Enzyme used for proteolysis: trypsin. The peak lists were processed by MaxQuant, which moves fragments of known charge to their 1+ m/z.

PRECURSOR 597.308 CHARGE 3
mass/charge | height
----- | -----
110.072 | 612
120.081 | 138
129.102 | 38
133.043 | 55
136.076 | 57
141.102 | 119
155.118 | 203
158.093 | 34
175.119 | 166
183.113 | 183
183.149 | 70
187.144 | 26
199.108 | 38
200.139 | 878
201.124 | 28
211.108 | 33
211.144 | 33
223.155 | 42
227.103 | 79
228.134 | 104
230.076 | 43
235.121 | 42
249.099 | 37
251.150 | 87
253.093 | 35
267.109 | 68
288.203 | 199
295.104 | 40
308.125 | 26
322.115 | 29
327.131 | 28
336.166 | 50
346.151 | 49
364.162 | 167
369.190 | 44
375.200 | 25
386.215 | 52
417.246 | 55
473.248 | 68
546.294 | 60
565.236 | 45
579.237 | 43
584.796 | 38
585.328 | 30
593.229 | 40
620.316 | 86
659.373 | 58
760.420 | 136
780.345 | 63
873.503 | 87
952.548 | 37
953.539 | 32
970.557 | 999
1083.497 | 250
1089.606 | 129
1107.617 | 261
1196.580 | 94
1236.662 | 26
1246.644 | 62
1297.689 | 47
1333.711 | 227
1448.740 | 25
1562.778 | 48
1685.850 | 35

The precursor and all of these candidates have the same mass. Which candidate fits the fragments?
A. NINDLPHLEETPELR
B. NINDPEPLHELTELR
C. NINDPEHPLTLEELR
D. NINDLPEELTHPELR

Best fit: C

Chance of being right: 99%
Peaks accounted for: 970.557 y8, 200.139 a2, 110.072 Imm-H, 1107.617 y9, 1333.711 y11, 288.203 y2, 364.162 internal PEH, 175.119 y1, 760.420 y6, 1089.606 y9-H2O, 228.134 b2, 873.503 y7, 227.103 internal PE, 183.149 internal PL-CO, 267.109 internal EH, 546.294 y4, 659.373 y5, 417.246 y3, 346.151 internal PEH-H2O, 1562.778 y13, 230.076 internal ND, 235.121 internal HP, 199.108 internal PE-CO, 249.099 internal EH-H2O, 952.548 y8-H2O, 158.093 y1-NH3, 211.108 b2-NH3, 211.144 internal PL, 953.539 y8-NH3, 327.131 internal NDP, 1236.662 y10, 1448.740 y12